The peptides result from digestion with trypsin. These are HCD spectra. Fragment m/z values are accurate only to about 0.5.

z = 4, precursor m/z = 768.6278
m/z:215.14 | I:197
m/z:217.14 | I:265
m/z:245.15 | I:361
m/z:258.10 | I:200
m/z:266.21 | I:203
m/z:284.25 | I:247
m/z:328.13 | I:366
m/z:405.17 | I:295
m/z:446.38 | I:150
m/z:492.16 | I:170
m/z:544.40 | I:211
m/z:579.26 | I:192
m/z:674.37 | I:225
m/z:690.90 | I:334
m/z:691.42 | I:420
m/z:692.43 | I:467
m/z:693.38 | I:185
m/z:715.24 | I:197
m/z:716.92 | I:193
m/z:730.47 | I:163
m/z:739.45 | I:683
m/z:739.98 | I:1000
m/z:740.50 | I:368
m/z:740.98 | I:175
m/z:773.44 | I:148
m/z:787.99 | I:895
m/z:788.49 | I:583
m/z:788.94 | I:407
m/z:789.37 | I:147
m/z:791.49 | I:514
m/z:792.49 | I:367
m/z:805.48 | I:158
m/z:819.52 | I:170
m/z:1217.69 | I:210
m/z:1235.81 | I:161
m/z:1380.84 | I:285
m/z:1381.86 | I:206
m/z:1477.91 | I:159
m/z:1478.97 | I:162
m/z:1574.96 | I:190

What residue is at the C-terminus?
K, that is, lysine.

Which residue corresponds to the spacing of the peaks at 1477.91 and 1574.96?
Difference 97.05, in line with proline (P) (residue mass 97.05).

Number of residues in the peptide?
A total of 26 residues.

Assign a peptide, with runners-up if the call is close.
{"PC(cam)FSSLVVDETYVPPPFSDDKFIFHK": "99%"}

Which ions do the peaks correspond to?
mz,ion
258.10,b(2)
266.21,y(2)-H2O
284.25,y(2)
405.17,b(3)
492.16,b(4)
544.40,y(4)
579.26,b(5)
674.37,b(6)-H2O or y(5)-NH3
690.90,y(11)²⁺
691.42,y(5)
692.43,b(6)
693.38,b(6) M+1
739.45,y(12)²⁺
773.44,b(7)-H2O
787.99,y(13)²⁺
791.49,b(7)
819.52,y(6)
1217.69,b(11)-H2O
1235.81,b(11)
1380.84,y(11)
1381.86,y(11) M+1
1477.91,y(12)
1478.97,y(25)-H2O²⁺
1574.96,y(13)